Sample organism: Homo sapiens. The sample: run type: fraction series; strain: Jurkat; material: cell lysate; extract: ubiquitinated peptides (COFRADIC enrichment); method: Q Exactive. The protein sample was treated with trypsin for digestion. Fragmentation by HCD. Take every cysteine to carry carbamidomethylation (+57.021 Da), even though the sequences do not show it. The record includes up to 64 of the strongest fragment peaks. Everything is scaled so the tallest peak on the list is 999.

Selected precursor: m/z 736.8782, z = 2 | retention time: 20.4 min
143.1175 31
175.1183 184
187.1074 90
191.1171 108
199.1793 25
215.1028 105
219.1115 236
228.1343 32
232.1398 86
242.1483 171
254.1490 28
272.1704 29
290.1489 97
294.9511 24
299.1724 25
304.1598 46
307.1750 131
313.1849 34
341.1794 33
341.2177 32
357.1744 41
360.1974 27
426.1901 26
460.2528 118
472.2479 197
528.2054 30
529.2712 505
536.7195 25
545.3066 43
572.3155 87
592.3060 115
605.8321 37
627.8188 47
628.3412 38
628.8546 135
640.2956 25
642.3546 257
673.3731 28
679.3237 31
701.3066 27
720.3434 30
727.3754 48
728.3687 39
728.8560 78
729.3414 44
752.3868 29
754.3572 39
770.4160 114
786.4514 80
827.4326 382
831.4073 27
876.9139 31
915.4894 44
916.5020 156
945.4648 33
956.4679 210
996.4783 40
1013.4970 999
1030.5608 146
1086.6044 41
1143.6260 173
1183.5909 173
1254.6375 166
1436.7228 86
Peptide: FAAK(ac)GEGQLGPAER
ID confidence: confident
Chemical formula: C64H101N19O21; Calculated monoisotopic mass: 1471.7419 Da; Precursor mass error: -0.1 ppm; Bond coverage: 11 of 13; From protein: Elongation factor 2 (EEF2, P13639); Taxon: Homo sapiens; Stretches of unproven order: F1-A2, P11-A12
What each peak is: 143.1175 [imm K(ac)], 175.1183 [y(1)], 191.1171 [a(2)], 219.1115 [b(2)], 228.1343 [internal K(ac)G], 242.1483 [internal AK(ac)], 290.1489 [b(3)], 299.1724 [internal AK(ac)G], 304.1598 [y(2)], 313.1849 [internal AAK(ac)], 357.1744 [internal K(ac)GE], 460.2528 [b(4)], 472.2479 [y(4)], 529.2712 [y(5)], 592.3060 [y(11)^2], 627.8188 [y(12)^2], 642.3546 [y(6)], 728.3687 [p-NH3^2], 770.4160 [y(7)], 827.4326 [y(8)], 956.4679 [y(9)], 996.4783 [y(10)-NH3], 1013.4970 [y(10)], 1183.5909 [y(11)], 1254.6375 [y(12)]